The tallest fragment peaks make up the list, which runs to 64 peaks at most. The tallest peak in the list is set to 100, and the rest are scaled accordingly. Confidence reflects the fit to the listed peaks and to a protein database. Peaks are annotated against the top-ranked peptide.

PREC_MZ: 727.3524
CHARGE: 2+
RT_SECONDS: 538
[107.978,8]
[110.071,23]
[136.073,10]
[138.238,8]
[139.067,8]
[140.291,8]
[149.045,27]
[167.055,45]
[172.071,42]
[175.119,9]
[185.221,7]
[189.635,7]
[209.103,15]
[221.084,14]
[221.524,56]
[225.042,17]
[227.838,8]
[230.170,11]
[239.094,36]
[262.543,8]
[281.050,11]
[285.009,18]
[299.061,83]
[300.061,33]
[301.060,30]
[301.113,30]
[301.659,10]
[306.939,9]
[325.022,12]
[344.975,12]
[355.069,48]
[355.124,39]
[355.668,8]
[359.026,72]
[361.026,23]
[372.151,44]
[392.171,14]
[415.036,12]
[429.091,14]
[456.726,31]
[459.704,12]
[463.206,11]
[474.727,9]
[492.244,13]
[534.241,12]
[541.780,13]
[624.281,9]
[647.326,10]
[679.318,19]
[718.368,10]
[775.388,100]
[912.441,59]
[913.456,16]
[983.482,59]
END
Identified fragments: y1 +R = 175.119, y3 +GC[+57.0215] = 392.171, y4 +A = 463.206, y5 +A = 534.241, y6 +L = 647.326, y7 +A = 718.368, y8 +G = 775.388, y9 +H = 912.441, y9++ = 456.726, y10 +A = 983.482, y10++ = 492.244, y11++ +V = 541.780, b2 +GN = 172.071, b3 +E = 301.113, b4 +A = 372.151, b7 +VAH = 679.318, b4-NH3 = 355.124, int(AH) = 209.103, H immonium = 110.071
First choice: GNEAVAHGALAAGC[+57.0215]R, 0.99
PTMs: carbamidomethylation on C14; Molecular formula: C58H96N22O20S; Bond coverage: 12 of 14; Residues the ladder does not order: G1-N2, G13-C14

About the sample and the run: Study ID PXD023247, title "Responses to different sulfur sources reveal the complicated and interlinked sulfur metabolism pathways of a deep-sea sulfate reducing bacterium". The sample was taken from Oceanidesulfovibrio marinus. Sample conditions: run type: fraction series; strain: CS1; material: cells. The digest was prepared with trypsin. Instrument: Q Exactive Plus; fragmentation: HCD.